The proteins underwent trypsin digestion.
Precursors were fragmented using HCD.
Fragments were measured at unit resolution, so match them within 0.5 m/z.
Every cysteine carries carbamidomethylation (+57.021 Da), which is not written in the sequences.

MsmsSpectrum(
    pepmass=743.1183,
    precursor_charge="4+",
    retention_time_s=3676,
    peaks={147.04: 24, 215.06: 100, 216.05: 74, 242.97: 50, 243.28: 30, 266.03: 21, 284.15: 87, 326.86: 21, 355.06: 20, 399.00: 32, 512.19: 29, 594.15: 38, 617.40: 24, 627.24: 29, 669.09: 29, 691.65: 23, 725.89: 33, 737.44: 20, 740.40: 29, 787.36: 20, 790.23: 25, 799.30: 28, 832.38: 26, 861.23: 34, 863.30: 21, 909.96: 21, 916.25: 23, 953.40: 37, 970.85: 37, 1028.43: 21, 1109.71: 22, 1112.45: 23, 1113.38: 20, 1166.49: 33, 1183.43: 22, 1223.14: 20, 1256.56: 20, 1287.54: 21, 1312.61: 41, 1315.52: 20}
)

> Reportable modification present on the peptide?
The answer is no.

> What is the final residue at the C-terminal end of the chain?
Residue: lysine (K).

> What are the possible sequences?
* IESQENSKLSQEFHSLEDKLDLDHK	99%

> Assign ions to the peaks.
  147.04 y1
  215.06 a2
  242.97 b2
  266.03 y2-18
  284.15 y2
  399.00 y3
  512.19 y4
  627.24 y5
  740.40 y6
  799.30 y13^2+
  863.30 y14^2+
  909.96 y23^3+
  916.25 b8
  970.85 y16^2+
  1112.45 y9
  1113.38 y9 13C
  1256.56 y21^2+
  1312.61 y11

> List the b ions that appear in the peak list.
b2 and b8.

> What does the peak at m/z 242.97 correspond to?
m/z 242.97 is due to b2, that is, the first 2 residues (IE), charge 1+.

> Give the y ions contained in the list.
y1, y2, y3, y4, y5, y6, y9, y11, y13, y14, y16, y21 and y23.